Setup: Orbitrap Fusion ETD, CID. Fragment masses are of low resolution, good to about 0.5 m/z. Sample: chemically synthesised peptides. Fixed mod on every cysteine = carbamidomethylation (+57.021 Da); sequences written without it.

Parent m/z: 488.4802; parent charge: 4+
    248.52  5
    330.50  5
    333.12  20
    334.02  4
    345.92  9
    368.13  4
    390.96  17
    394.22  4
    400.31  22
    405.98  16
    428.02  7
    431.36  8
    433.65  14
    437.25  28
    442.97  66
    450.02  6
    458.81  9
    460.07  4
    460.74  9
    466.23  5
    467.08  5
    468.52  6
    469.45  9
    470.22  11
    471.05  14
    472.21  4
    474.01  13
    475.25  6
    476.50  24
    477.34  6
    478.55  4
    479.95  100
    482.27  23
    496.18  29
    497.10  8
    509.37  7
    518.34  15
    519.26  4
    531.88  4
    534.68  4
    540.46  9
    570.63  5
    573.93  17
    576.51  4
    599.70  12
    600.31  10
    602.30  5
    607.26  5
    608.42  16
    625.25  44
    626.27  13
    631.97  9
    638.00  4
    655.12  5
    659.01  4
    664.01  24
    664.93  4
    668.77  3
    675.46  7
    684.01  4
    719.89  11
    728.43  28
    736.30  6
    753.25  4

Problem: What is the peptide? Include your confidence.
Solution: SHLGHKPYDYQEYGEK, probability 99%

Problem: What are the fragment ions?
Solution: 333.12 -> y_3 | 496.18 -> y_4 | 625.25 -> y_5 | 753.25 -> y_6 | 458.81 -> y_7++ | 474.01 -> y_11+++ | 460.74 -> b_8++ | 518.34 -> b_9++ | 599.70 -> b_10++ | 664.01 -> b_11++ | 442.97 -> b_11+++ | 728.43 -> b_12++ | 540.46 -> b_13+++ | 607.26 -> y_5-H2O | 497.10 -> y_4 isotope | 626.27 -> y_5 isotope